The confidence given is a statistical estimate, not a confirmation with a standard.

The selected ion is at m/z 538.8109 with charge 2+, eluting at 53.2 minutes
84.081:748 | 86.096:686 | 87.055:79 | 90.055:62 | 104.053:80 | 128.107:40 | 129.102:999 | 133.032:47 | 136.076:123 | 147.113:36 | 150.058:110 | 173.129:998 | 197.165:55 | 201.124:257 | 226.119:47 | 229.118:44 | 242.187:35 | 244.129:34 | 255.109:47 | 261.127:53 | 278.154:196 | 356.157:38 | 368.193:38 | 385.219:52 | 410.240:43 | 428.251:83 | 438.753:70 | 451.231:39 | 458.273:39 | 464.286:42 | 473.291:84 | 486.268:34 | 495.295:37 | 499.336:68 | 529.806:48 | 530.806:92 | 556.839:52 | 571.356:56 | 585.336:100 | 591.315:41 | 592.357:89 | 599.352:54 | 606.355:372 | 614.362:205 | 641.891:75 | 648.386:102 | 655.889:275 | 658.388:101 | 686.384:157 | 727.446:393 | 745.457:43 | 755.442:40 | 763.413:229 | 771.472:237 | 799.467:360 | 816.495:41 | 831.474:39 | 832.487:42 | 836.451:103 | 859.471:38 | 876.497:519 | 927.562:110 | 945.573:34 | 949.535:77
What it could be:
1) SLIDRTIKM | 99%
Formula: C46H85N13O14S; Monoisotopic mass: 1075.6060 Da; Mass error: +1.2 ppm; Intensity explained: 58%; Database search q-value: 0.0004; Species: Homo sapiens; Measured neutral mass: 1075.607 Da
Ion assignments: 173.129: a2, 84.081: imm(K-NH3), 86.096: imm(L/I), 876.497: y7, 799.467: b7, 201.124: b2, 771.472: a7, 763.413: y6, 278.154: y2, 686.384: b6, 150.058: y1, 927.562: b8, 648.386: y5, 658.388: a6, 585.336: b5, 104.053: imm(M), 438.753: y7²⁺, 499.336: int(RTIK), 261.127: y2-NH3, 385.219: int(IDR), 529.806: prec-H2O²⁺, 229.118: int(ID), 464.286: b8²⁺, 859.471: y7-NH3, 495.295: y8²⁺, 242.187: int(IK), 486.268: int(IDRT)

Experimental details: The sample derives from Homo sapiens. Sample details: run type: fraction series; strain: SK-N-MC expressing HLA-A*02:01; material: cells; health: Ewing sarcoma; treatment: interferon gamma; dose: 100 IU/mL; time: 24 h; extract: HLA class I peptides (bb7.2 immunoprecipitation); fraction: 10. No protease digestion was performed before the peptides were measured. The instrument in this experiment was Orbitrap Fusion; ions were fragmented by HCD.